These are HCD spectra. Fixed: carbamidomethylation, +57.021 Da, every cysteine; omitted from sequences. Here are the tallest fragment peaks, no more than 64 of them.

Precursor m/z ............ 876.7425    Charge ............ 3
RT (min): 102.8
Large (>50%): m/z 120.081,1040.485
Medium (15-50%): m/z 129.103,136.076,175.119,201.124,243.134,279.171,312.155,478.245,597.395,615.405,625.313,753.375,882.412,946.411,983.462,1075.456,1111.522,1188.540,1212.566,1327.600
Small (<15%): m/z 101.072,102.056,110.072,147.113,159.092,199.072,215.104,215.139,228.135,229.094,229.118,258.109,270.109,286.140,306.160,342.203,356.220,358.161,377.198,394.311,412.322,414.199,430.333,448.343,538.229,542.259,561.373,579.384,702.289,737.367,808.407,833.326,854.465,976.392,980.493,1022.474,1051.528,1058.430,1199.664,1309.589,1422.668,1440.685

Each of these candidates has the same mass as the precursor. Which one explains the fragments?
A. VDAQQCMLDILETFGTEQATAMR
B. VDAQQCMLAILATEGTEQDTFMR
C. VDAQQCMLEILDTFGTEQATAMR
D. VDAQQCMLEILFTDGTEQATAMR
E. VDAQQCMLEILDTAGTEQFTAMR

E fits best.

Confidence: 0.99
Peak annotations:
101.07: immonium Q
102.06: immonium E
120.08: immonium F
175.12: y1
201.12: int(LD-CO)
215.10: b2
215.14: int(LE-CO)
229.12: int(LD)
243.13: int(LE)
258.11: int(EQ)
286.14: b3
306.16: y2
342.20: int(ILD)
356.22: int(LEI)
377.20: y3
414.20: b4
478.25: y4
542.26: b5
625.31: y5
702.29: b6
753.38: y6
833.33: b7
882.41: y7
946.41: b8
983.46: y8
1022.47: y9-H2O
1040.49: y9
1058.43: b9-NH3
1075.46: b9
1111.52: y10
1188.54: b10
1212.57: y11
1309.59: y12-H2O
1327.60: y12
1422.67: y13-H2O
1440.69: y13